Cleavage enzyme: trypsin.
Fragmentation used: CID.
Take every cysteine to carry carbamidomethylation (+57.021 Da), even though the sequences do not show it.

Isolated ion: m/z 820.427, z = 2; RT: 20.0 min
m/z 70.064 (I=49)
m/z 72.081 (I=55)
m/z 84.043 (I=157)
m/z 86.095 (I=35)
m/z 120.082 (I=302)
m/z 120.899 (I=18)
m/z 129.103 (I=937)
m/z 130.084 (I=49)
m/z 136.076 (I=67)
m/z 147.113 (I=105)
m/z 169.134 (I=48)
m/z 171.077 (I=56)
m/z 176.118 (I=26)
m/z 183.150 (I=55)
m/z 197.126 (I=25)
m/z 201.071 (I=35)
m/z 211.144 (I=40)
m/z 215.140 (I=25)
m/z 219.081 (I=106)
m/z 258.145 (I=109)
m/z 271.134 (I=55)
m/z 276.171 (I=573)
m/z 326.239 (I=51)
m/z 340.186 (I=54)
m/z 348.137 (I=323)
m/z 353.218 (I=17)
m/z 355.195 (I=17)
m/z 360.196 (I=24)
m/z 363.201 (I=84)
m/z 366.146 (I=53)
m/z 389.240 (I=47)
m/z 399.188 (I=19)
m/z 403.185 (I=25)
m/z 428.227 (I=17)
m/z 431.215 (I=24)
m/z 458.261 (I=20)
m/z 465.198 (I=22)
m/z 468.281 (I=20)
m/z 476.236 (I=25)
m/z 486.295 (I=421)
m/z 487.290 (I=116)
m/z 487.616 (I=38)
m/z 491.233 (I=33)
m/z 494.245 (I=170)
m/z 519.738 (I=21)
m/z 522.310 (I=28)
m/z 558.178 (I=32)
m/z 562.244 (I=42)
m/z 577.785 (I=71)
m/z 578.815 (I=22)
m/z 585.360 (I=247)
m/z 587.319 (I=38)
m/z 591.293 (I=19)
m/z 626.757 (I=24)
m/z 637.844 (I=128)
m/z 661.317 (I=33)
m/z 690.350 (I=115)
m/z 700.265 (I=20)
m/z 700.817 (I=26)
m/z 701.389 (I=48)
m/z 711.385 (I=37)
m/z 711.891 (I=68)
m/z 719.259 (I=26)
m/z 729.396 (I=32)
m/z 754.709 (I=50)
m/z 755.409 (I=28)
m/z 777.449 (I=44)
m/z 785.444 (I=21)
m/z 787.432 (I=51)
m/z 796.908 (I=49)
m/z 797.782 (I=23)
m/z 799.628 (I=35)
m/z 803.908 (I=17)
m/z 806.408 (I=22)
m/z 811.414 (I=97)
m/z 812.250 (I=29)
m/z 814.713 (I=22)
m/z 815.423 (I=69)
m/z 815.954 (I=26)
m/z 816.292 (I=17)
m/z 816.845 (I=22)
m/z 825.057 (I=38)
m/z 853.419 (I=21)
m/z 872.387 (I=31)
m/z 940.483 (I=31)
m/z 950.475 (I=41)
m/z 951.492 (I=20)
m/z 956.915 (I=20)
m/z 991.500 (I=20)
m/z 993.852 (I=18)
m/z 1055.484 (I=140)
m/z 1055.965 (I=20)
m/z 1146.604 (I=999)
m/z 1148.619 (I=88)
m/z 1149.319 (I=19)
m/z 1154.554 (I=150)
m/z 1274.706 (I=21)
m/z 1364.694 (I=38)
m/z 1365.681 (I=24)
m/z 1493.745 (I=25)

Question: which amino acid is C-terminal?
K, that is, lysine.

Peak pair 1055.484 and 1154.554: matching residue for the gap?
gap=99.070; residue=valine (V); residue mass=99.068

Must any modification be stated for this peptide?
None.

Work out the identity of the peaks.
y10 = 1146.604, y1-H2O = 129.103, int FK = 276.171, y4 = 486.295, b3-H2O = 348.137, imm. F = 120.082, y5 = 585.360, b4 = 494.245, b10 = 1154.554, b9 = 1055.484, y11++ = 637.844, y2-H2O = 258.145, b2 = 219.081, y1 = 147.113, precursor-H2O++ = 811.414, int SFK = 363.201, b10++ = 577.785, imm. Y = 136.076, imm. V = 72.081, int PI-CO = 183.150, int PIE = 340.186, b3 = 366.146, y7 = 787.432, imm. P = 70.064, y1-NH3 = 130.084, y3 = 389.240, y8 = 950.475, int PI = 211.144, b12 = 1364.694, y12++ = 711.385, imm. L/I = 86.095, b2-H2O = 201.071, int PVYSDV = 661.317, b4-H2O = 476.236, b13 = 1493.745, int VYSD = 465.198, b9-NH3++ = 519.738, y11 = 1274.706, b7 = 853.419, y4-H2O = 468.281, b5 = 591.293, int SDVP = 399.188

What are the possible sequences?
MSFKPVYSDVPIEK (0.99)